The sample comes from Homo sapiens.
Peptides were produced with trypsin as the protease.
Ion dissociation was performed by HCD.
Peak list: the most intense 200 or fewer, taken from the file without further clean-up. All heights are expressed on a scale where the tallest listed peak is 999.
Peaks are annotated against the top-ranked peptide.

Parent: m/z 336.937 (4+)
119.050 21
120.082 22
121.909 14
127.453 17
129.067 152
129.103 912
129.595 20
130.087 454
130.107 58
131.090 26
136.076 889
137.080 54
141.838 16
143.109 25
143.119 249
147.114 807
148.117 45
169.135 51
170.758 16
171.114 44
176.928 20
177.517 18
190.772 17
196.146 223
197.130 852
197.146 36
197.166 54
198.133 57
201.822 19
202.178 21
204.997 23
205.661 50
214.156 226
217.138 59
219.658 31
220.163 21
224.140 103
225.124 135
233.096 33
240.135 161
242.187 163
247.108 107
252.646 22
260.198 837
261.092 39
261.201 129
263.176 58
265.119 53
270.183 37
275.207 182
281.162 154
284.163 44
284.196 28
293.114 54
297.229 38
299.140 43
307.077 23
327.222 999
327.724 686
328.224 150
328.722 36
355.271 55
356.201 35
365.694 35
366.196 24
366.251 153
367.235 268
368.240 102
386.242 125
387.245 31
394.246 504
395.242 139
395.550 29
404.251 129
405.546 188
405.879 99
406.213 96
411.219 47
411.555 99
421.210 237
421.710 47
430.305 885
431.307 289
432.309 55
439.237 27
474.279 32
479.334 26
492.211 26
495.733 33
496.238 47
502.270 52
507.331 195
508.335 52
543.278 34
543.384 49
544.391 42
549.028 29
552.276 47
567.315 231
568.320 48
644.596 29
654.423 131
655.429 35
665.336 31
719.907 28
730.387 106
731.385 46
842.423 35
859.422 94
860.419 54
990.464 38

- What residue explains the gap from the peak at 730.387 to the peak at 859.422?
  The residue mass of glutamate (E) is 129.043, which matches the gap of 129.035.

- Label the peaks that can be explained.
  147.114 y1, 275.207 y2, 404.251 y3, 567.315 y4, 284.163 y4^2+, 730.387 y5, 365.694 y5^2+, 859.422 y6, 990.464 y7, 495.733 y7^2+, 552.276 y8^2+, 411.219 y9^3+, 242.187 b2, 355.271 b3, 129.103 y1-H2O, 130.087 y1-NH3, 129.595 y2-NH3^2+, 386.242 y3-H2O, 421.210 y6-H2O^2+, 543.278 y8-H2O^2+, 169.135 b3-H2O^2+, 502.270 internal KIME, 136.076 immonium Y, 130.107 y1-H2O isotope, 131.090 y1-NH3 isotope, 137.080 immonium Y isotope, 148.117 y1 isotope, 366.196 y5^2+ isotope, 387.245 y3-H2O isotope, 421.710 y6-H2O^2+ isotope, 568.320 y4 isotope, 731.385 y5 isotope, 860.419 y6 isotope

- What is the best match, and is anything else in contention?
  LKIMEYYEKK [0.99]

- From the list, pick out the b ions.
  b2 and b3.

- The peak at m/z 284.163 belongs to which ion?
  m/z: 284.163 | Ion: y4^2+ | Description: the last 4 residues (YEKK), charge 2+